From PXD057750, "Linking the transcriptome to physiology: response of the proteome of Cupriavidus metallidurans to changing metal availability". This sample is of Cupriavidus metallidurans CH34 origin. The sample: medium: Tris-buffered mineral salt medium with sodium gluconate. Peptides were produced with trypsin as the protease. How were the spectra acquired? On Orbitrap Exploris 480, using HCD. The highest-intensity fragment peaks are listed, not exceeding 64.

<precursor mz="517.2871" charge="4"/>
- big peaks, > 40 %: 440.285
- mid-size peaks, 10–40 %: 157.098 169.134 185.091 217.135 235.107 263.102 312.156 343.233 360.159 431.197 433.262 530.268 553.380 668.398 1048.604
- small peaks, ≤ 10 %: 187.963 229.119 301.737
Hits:
- MLDAVIDFLPSPVDIPPVK - probable
Mass error: +1.1 ppm | Bonds covered: 7 of 18 | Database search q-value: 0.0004 | Observed mass: 2065.119 Da | Order taken from the database: M1-D3, I6-L9, P10-V13, D14-I15, P17-K19
Ions assigned:
343.233	y3
440.285	y4
668.398	y6
1048.604	y10
360.159	b3
431.197	b4
530.268	b5
217.135	a2
157.098	internal PS-CO
185.091	internal PS
229.119	internal LD
235.107	internal DF-CO
263.102	internal DF
312.156	internal PVD